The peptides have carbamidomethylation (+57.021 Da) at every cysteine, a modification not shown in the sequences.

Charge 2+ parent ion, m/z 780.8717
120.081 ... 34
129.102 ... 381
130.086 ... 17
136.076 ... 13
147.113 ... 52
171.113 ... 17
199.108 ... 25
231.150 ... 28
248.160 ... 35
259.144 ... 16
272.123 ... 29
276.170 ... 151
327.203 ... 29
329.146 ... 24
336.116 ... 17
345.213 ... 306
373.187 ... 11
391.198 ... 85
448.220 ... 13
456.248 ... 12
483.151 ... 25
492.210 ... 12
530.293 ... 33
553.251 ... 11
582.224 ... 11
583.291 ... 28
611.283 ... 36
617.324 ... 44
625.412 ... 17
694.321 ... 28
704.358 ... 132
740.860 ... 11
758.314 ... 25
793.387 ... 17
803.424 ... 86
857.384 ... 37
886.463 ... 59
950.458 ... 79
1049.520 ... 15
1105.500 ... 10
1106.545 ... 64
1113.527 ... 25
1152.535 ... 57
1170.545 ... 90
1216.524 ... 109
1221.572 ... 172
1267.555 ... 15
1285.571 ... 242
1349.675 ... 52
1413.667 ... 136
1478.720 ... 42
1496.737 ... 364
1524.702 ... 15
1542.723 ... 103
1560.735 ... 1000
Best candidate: FKDGYM(+15.99)VSSGQPTK [high]
Calculated monoisotopic mass: 1559.7290 Da; Precursor error: -0.1 ppm; Explained intensity: 85%
Annotated peaks: 120.081 imm(F) | 129.102 y1-H2O | 130.086 y1-NH3 | 136.076 imm(Y) | 147.113 y1 | 171.113 internal PT-CO | 199.108 internal PT | 248.160 y2 | 259.144 b2-NH3 | 276.170 b2 | 327.203 y3-H2O | 336.116 internal DGY | 345.213 y3 | 373.187 b3-H2O | 391.198 b3 | 448.220 b4 | 456.248 y4-NH3 | 483.151 internal DGYM(+15.99) | 530.293 y5 | 583.291 a5 | 611.283 b5 | 617.324 y6 | 694.321 b6-CH4SO | 704.358 y7 | 758.314 b6 | 793.387 b7-CH4SO | 803.424 y8 | 857.384 b7 | 886.463 y9-CH4SO | 950.458 y9 | 1049.520 y10-CH4SO | 1106.545 y11-CH4SO | 1113.527 y10 | 1152.535 y11-H2O | 1170.545 y11 | 1216.524 b11 | 1221.572 y12-CH4SO | 1267.555 y12-H2O | 1285.571 y12 | 1349.675 y13-CH4SO | 1413.667 y13 | 1560.735 precursor

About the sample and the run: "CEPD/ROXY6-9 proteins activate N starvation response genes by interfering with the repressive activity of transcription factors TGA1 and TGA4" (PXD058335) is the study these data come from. Species of origin: Arabidopsis thaliana. Recorded for this sample: strain: Col-0; material: root; treatment: biotin 150 µM, 1 h; extract: streptavidin pull-down of biotinylated proteins. Digest: trypsin. Measurements were performed with Q Exactive HF as the instrument. The peak lists were processed by MaxQuant, which moves fragments of known charge to their 1+ m/z.